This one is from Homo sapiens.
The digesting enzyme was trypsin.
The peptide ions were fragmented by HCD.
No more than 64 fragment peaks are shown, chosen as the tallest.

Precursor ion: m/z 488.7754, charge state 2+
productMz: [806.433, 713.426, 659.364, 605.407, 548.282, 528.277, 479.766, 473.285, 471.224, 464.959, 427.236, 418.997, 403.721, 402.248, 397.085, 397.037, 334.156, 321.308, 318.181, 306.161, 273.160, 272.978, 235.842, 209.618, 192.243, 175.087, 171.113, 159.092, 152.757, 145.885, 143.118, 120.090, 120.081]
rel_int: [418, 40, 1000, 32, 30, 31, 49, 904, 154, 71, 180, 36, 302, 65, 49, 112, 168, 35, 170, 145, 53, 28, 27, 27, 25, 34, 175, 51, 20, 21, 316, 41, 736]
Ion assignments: y3 +NIR at 402.25, y4 +A at 473.29, y5 +W at 659.36, y6 +F at 806.43, y6 2+ at 403.72, b2 +GL at 171.11, b3 +F at 318.18, a2 at 143.12, p-H2O 2+ at 479.77, internal-FW-CO at 306.16, internal-FW at 334.16, imm F at 120.08, imm W at 159.09
Leading candidate: GLFWANIR, probability 90%; or GLFWANLR, probability 5%
These differ only by I and L, which have the same mass.
Mods: none | Calculated mass: 975.5290 Da | Error: +7.4 ppm | Cleavages seen: 4 of 7 | Measured neutral mass: 975.536 Da